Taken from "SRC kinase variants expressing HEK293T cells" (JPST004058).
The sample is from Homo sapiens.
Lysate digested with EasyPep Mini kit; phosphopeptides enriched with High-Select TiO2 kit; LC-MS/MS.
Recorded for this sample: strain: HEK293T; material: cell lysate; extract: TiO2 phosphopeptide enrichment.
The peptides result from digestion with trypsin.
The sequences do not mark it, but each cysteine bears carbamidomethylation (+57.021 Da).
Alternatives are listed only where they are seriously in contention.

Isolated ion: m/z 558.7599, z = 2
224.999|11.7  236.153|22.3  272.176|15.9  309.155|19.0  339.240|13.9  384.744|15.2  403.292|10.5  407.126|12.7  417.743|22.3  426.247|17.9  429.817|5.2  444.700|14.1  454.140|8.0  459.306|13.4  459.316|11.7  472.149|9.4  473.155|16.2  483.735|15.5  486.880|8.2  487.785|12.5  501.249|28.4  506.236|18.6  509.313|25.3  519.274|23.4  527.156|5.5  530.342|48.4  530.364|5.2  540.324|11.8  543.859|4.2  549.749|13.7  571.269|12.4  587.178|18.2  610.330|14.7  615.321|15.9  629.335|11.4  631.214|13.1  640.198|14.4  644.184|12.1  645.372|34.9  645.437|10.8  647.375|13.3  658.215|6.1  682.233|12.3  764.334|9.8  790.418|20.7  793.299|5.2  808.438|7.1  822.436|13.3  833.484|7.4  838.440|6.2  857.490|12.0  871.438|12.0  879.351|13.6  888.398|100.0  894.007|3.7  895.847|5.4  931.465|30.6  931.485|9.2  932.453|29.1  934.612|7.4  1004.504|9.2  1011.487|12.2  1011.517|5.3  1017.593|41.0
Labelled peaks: 459.306: y4; 530.342: y5; 645.372: y6; 888.398: y7; 444.700: y7^2+; 501.249: y8^2+; 472.149: b3; 587.178: b4; 658.215: b5; 454.140: b3-H2O; 640.198: b5-H2O; 549.749: prec-H2O^2+
Likeliest peptide: DLY[Phospho]DAGVKR
Match confidence: 0.99
Monoisotopic mass: 1115.5012 Da; Backbone bonds with an ion: 5 of 8; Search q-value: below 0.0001; Precursor neutral mass: 1115.505 Da